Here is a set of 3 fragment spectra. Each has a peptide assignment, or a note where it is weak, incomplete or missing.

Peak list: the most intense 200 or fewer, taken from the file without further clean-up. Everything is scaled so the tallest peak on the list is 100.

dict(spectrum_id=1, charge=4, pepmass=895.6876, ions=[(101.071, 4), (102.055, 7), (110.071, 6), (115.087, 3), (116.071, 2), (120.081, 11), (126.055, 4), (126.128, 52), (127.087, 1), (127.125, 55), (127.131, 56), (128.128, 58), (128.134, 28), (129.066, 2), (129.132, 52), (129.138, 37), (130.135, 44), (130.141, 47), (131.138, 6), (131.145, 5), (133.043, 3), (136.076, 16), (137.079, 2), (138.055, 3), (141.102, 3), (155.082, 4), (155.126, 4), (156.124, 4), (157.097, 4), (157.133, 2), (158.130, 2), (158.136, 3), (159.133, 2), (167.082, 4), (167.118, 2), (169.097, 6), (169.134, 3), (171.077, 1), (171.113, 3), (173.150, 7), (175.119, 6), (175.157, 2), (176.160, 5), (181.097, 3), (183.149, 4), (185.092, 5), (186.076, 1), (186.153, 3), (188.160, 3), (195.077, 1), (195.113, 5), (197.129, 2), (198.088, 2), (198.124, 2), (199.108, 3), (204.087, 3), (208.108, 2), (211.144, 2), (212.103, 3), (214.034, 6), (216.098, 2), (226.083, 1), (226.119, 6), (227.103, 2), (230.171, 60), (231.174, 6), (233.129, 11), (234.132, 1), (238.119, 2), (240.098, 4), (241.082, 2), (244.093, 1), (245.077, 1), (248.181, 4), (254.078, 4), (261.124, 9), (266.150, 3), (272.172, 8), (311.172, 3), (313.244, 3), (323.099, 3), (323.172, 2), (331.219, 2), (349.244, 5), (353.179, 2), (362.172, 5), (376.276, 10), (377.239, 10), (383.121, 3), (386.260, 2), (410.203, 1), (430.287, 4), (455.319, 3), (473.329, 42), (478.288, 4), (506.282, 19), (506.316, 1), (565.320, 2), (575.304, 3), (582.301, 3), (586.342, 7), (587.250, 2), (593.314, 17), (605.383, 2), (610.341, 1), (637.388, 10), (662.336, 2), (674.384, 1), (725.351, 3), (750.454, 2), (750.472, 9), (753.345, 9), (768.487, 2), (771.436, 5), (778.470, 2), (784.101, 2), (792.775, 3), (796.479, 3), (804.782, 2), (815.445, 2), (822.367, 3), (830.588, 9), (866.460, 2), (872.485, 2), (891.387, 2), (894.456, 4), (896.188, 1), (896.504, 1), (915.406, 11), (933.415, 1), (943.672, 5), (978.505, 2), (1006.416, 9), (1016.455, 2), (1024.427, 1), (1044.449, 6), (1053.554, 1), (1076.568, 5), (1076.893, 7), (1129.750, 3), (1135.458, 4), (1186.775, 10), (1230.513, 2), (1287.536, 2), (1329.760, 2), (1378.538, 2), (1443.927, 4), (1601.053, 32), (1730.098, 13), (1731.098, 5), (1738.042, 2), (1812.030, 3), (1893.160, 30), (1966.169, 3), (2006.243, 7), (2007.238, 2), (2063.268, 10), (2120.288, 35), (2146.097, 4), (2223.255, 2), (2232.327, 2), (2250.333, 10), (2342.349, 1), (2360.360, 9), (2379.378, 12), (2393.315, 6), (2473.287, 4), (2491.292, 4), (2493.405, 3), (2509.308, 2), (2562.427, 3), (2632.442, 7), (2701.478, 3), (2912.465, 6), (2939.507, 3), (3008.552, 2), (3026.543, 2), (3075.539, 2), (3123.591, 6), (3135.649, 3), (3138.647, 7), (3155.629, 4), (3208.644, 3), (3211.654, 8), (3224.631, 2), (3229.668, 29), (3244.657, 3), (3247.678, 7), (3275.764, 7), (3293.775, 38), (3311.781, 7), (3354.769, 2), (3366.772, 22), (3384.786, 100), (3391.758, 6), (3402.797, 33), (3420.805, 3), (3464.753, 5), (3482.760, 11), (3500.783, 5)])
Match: [TMT6plex]-FESC[Carbamidomethyl]S[Phospho]S[Phospho]DEEGGLYEGK[TMT6plex]GWLK[TMT6plex]PK[TMT6plex]
Confidence: very strong, 99%
Calculated mass: 3578.7217 Da; Backbone bonds with an ion: 18 of 21
Peak assignments: 102.055 imm E, 120.081 imm F, 126.128 reporter ion, 127.125 reporter ion, 127.131 reporter ion, 128.128 reporter ion, 128.134 reporter ion, 129.132 reporter ion, 129.138 reporter ion, 130.135 reporter ion, 130.141 reporter ion, 131.138 reporter ion, 131.145 reporter ion, 133.043 imm C(cam), 136.076 imm Y, 137.079 imm Y 13C, 226.083 internal EGG-H2O, 230.171 intact tag, 231.174 intact tag 13C, 244.093 internal EGG, 349.244 a1+, 376.276 y1+, 377.239 b1+, 455.319 y2-H2O+, 473.329 y2+, 478.288 a2+, 506.282 b2+, 565.320 a3+, 575.304 b3-H2O+, 593.314 b3+, 725.351 a4+, 750.454 y14+++, 753.345 b4+, 822.367 b5-H3PO4+, 830.588 y3+, 943.672 y4+, 1129.750 y5+, 1186.775 y6+, 1601.053 y8+, 1730.098 y9+, 1731.098 y9+ 13C, 1893.160 y10+, 2006.243 y11+, 2007.238 y11+ 13C, 2063.268 y12+, 2120.288 y13+, 2360.360 y15-H2O+, 2493.405 y16+, 2562.427 y17-H3PO4+

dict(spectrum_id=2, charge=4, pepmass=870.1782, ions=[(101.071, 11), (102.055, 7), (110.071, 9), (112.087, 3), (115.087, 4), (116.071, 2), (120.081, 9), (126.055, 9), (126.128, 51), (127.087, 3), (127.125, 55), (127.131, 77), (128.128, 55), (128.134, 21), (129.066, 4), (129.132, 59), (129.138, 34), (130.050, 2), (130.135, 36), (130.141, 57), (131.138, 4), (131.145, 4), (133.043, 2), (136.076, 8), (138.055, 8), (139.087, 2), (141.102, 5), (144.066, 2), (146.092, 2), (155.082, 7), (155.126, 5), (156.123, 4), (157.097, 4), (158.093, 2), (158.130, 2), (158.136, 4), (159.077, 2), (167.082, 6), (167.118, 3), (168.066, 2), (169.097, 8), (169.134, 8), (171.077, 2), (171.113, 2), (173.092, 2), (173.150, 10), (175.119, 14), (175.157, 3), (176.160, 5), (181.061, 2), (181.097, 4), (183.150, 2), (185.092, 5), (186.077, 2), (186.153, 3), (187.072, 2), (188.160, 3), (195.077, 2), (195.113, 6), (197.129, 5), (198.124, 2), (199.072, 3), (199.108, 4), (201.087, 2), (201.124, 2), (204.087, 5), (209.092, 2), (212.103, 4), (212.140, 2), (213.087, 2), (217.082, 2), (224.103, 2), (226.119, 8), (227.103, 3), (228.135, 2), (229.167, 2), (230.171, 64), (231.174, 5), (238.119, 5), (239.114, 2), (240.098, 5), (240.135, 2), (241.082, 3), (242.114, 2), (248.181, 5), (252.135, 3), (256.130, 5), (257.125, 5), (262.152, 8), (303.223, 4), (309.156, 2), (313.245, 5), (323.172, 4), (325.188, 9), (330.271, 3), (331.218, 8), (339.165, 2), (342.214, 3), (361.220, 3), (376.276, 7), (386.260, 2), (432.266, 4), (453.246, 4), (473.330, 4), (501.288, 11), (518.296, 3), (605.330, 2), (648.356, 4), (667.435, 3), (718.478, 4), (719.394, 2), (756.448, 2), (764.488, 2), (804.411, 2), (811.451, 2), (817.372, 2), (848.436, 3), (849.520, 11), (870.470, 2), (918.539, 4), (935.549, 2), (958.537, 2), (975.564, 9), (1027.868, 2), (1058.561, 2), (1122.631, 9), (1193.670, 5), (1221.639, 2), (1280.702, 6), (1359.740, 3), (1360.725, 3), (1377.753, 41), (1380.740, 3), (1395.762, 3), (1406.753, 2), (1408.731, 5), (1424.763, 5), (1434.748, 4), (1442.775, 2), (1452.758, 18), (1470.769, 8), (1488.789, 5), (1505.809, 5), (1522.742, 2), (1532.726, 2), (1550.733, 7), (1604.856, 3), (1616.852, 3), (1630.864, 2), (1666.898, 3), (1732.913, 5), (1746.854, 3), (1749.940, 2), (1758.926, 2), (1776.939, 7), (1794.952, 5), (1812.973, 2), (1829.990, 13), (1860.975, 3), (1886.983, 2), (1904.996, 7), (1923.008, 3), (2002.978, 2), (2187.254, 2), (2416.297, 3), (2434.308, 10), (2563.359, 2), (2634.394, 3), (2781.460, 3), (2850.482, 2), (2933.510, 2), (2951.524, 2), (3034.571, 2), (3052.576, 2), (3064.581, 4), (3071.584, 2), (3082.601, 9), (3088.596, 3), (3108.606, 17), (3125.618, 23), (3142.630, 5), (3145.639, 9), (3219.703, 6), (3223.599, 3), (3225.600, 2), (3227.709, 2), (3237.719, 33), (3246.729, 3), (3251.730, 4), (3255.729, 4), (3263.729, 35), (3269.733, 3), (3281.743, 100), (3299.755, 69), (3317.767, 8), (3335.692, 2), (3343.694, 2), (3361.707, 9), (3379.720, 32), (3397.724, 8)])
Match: [TMT6plex]-TTS[Phospho]FAESC[Carbamidomethyl]K[TMT6plex]PVQQPSAFGS[Phospho]MK[TMT6plex]VSR
Confidence: strong, 95%
Calculated mass: 3476.6843 Da; Backbone bonds with an ion: 11 of 23
Peak assignments: 101.071 imm Q, 102.055 imm E, 112.087 imm R-NH3, 120.081 imm F, 126.128 reporter ion, 127.125 reporter ion, 127.131 reporter ion, 128.128 reporter ion, 128.134 reporter ion, 129.132 reporter ion, 129.138 reporter ion, 130.135 reporter ion, 130.141 reporter ion, 131.138 reporter ion, 131.145 reporter ion, 133.043 imm C(cam), 158.093 y1-NH3+, 175.119 y1+, 230.171 intact tag, 231.174 intact tag 13C, 238.119 internal PSA-H2O, 256.130 internal PSA, 262.152 y2+, 303.223 a1+, 325.188 internal PVQ, 331.218 b1+, 361.220 y3+, 432.266 b2+, 453.246 internal PVQQ, 501.288 b3-H3PO4+, 605.330 internal SC[Carbamidomethyl]K[TMT6plex], 648.356 b4-H3PO4+, 718.478 y4+, 719.394 b5-H3PO4+, 817.372 b5+, 848.436 b6-H3PO4+, 849.520 y5+, 918.539 y6-H3PO4+, 975.564 y7-H3PO4+, 1122.631 y8-H3PO4+, 1193.670 y9-H3PO4+, 1280.702 y10-H3PO4+, 1377.753 y11-H3PO4+, 1452.758 b9-H3PO4+, 1505.809 y12-H3PO4+, 1522.742 a9+, 1532.726 b9-H2O+, 1550.733 b9+, 1746.854 b11+, 1776.939 b12-H3PO4+, 1829.990 y15-H3PO4+, 1904.996 b13-H3PO4+, 2002.978 b13+, 2187.254 y16-H3PO4+, 2434.308 y18-H3PO4+, 2563.359 y19-H3PO4+, 2634.394 y20-H3PO4+, 2781.460 y21-H3PO4+

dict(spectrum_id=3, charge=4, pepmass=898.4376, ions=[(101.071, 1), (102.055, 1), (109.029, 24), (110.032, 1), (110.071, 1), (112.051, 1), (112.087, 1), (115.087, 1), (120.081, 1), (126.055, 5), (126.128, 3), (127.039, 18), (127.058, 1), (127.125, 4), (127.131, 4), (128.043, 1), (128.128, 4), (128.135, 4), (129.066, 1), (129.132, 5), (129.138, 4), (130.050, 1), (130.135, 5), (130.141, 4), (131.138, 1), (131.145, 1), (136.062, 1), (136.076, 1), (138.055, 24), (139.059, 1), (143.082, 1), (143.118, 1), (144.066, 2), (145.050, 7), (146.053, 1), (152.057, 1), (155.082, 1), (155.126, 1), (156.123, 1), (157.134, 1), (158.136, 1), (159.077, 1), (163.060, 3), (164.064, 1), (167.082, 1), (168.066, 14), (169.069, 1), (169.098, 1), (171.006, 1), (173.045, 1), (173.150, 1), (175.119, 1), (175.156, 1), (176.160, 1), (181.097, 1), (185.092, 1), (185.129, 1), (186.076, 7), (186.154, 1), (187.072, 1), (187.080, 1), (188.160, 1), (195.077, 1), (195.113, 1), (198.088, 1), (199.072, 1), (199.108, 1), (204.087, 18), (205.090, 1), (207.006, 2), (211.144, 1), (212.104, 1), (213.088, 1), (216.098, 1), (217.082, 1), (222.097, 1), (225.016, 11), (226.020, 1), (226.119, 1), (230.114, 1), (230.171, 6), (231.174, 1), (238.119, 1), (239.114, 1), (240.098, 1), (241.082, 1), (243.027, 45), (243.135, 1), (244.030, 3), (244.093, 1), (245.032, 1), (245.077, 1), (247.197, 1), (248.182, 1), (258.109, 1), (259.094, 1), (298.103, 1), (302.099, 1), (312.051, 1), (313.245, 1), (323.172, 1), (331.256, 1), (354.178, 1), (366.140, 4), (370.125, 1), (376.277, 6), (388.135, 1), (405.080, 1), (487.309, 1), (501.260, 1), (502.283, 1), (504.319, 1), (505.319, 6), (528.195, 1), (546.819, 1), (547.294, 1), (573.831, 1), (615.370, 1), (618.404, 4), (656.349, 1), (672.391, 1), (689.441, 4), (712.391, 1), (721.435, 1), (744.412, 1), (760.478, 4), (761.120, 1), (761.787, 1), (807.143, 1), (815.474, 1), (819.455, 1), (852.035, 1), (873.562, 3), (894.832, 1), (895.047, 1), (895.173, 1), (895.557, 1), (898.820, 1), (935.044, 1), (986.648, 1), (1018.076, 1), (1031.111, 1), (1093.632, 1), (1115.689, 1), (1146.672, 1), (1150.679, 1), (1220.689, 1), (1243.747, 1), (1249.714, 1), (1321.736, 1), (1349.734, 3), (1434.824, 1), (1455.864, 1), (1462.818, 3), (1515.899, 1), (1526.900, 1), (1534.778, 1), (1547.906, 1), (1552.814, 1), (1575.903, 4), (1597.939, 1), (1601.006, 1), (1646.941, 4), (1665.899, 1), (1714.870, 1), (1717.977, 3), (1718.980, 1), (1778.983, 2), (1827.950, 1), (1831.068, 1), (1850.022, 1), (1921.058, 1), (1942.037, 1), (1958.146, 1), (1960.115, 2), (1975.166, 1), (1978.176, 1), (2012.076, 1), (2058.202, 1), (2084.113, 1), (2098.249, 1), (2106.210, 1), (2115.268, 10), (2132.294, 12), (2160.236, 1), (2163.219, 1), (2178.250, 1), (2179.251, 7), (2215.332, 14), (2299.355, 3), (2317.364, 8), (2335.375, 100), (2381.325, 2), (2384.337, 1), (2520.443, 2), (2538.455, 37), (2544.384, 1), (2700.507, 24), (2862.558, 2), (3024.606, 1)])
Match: [TMT6plex]-C[Carbamidomethyl]Y[Phospho]PVIFPDERNFRPFTS[Phospho]DSLAAIEK[TMT6plex]
Confidence: very weak, 30%
Other possibilities: [TMT6plex]-C[Carbamidomethyl]Y[Phospho]PVIFPDERNFRPFTSDS[Phospho]LAAIEK[TMT6plex] (very weak, 25%); [TMT6plex]-C[Carbamidomethyl]Y[Phospho]PVIFPDERNFRPFT[Phospho]SDSLAAIEK[TMT6plex] (very weak, 20%); none of these (very weak, 25%)
Peak assignments under the best match: 102.055 imm E, 112.087 imm R-NH3, 120.081 imm F, 126.128 reporter ion, 127.125 reporter ion, 127.131 reporter ion, 128.128 reporter ion, 128.135 reporter ion, 129.132 reporter ion, 129.138 reporter ion, 130.135 reporter ion, 130.141 reporter ion, 131.138 reporter ion, 131.145 reporter ion, 136.076 imm Y, 230.171 intact tag, 231.174 intact tag 13C, 376.277 y1+, 487.309 y2-H2O+, 505.319 y2+, 618.404 y3+, 689.441 y4+, 760.478 y5+, 873.562 y6+

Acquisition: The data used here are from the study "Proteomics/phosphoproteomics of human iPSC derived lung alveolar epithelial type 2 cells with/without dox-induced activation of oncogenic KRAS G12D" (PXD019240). Species sampled: Homo sapiens. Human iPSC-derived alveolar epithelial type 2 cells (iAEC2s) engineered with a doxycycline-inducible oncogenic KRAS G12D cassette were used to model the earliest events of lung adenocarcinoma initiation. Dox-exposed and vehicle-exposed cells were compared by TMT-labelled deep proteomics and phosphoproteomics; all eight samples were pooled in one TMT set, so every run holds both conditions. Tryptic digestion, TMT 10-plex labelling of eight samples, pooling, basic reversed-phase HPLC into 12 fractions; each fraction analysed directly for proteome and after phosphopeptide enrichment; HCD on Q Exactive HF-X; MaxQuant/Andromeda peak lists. Cleaved with trypsin. Instrument = Q Exactive HF-X. Peaks come from MaxQuant's processed lists, in which most multiply charged fragments are given as 1+.